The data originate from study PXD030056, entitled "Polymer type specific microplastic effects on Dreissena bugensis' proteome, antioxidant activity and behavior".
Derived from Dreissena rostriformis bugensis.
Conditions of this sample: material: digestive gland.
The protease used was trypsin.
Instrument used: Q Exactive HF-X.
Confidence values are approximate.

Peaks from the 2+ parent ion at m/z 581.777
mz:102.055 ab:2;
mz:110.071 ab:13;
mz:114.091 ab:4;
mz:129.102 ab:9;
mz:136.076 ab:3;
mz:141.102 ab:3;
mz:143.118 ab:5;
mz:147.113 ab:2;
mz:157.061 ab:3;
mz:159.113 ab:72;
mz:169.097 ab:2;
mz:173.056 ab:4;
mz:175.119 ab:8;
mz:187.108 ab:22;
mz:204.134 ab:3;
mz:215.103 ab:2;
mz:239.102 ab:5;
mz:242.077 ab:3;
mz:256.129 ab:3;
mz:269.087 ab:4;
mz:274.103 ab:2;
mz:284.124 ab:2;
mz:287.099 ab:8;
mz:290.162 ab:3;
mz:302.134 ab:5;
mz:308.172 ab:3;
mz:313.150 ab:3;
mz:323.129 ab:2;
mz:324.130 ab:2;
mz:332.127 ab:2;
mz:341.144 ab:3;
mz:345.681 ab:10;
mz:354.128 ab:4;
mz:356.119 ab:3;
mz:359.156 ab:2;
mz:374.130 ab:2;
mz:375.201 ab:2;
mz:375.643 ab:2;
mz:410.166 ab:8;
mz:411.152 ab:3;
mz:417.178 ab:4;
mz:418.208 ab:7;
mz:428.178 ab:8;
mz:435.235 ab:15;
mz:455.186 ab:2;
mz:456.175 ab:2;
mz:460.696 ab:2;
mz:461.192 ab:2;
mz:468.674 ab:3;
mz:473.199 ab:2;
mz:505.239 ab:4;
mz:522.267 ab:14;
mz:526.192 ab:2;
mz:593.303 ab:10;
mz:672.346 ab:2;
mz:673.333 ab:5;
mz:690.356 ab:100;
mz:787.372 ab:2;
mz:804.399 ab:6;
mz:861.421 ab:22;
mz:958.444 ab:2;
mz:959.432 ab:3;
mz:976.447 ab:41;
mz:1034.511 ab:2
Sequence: SVDGNPASP(+15.99)FR - 75%
Precursor neutral mass: 1161.539 Da
Fragment assignments: 159.113: a2; 169.097: b2-H2O; 173.056: internal DG; 175.119: y1; 187.108: b2; 215.103: internal VD; 256.129: internal PAS; 284.124: b3-H2O; 287.099: internal DGN; 302.134: b3; 341.144: b4-H2O; 345.681: y6^2; 359.156: b4; 418.208: y3-NH3; 435.235: y3; 455.186: b5-H2O; 456.175: b5-NH3; 473.199: b5; 505.239: y4-NH3; 522.267: y4; 593.303: y5; 672.346: y6-H2O; 673.333: y6-NH3; 690.356: y6; 787.372: y7-NH3; 804.399: y7; 861.421: y8; 958.444: y9-H2O; 976.447: y9